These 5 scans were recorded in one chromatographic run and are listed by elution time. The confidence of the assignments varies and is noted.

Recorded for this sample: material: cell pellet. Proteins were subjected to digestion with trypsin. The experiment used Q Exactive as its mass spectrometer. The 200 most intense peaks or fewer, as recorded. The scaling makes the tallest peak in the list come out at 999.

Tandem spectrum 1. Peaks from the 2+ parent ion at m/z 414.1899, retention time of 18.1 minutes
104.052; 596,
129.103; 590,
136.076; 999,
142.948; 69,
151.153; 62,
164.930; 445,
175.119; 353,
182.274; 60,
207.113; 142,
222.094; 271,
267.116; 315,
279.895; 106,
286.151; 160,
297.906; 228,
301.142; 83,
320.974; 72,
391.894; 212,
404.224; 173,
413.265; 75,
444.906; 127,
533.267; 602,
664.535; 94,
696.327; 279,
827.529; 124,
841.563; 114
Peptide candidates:
1. M(+15.99)FESAAR, probability 70%
Observed mass: 826.365 Da
Peak identities:
533.267: y5
104.052: M immonium
175.119: y1
267.116: a2
404.224: y4

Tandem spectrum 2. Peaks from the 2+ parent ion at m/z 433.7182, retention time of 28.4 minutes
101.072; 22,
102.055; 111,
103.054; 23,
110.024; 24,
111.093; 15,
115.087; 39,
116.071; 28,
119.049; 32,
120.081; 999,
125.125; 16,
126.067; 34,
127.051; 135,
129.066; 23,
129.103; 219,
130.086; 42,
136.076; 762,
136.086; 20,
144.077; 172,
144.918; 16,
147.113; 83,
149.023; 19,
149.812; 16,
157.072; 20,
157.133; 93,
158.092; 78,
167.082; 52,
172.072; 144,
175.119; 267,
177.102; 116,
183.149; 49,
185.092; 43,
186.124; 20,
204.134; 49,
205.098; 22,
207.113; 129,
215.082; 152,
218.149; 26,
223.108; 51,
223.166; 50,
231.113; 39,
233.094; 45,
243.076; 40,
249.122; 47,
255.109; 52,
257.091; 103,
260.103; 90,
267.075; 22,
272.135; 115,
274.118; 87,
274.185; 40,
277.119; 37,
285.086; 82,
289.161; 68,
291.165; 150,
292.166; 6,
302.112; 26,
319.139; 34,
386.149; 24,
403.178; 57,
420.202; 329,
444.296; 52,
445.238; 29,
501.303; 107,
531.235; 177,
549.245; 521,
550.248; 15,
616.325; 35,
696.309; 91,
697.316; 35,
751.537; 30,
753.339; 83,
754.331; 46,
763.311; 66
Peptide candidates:
1. YSDPISGK, probability 85%
Molecular formula: C38H59N9O14
Calculated mass: 865.4181 Da
Backbone bonds with an ion: 5 of 7
Observed mass: 865.422 Da
Residues the ladder does not order: Y1-S2, P4-I5
Peak identities:
136.076: Y immonium
129.103: y1-H2O
291.165: y3
501.303: y5
147.113: y1
223.108: a2
204.134: y2
233.094: b2-H2O
130.086: y1-NH3
616.325: y6
186.124: y2-H2O
292.166: y3 isotope
Looks chimeric with: NGFEMNR (2+, m/z 434.19): b2 172.072, y1 175.119, y2 289.161, b3 319.139, y3 420.202, y4 549.245, y5 696.309, y6 753.339

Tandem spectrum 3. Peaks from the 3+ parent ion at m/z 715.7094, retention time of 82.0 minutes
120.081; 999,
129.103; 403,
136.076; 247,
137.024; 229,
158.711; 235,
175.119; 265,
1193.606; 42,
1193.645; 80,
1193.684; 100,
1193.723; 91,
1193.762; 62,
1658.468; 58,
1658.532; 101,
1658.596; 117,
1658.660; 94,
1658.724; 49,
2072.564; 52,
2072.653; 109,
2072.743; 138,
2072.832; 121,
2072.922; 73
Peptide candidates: no reliable match
Observed mass: 2144.106 Da

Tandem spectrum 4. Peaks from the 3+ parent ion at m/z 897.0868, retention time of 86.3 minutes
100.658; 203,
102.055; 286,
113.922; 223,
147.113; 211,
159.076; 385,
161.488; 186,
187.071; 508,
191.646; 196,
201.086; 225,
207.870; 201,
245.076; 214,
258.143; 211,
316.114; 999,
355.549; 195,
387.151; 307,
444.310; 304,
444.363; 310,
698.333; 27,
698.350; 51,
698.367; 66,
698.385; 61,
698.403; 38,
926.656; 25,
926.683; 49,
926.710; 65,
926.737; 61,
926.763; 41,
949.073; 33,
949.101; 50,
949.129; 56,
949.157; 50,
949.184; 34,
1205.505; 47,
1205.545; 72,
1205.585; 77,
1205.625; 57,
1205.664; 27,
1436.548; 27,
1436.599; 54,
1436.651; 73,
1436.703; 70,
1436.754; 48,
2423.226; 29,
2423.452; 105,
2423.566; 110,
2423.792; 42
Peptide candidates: unassigned
Observed mass: 2688.239 Da

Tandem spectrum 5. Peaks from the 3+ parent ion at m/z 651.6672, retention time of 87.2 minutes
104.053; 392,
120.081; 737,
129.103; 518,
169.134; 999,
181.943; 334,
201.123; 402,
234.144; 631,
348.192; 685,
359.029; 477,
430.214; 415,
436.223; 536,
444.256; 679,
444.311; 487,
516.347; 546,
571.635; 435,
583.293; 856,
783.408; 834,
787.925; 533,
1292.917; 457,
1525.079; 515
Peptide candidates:
1. IMNAGGDIADVLSIFAMSK, probability 90%
Molecular formula: C85H141N21O27S2
Calculated mass: 1951.9747 Da
Backbone bonds with an ion: 5 of 18
Observed mass: 1951.980 Da
Residues the ladder does not order: I1-A4, G5-L12, S13-I14, A16-M17, S18-K19
Peak identities:
583.293: y5
783.408: y7
120.081: F immonium
348.192: int(SIF)
234.144: y2
436.223: y4
129.103: y1-H2O
430.214: b4
104.053: M immonium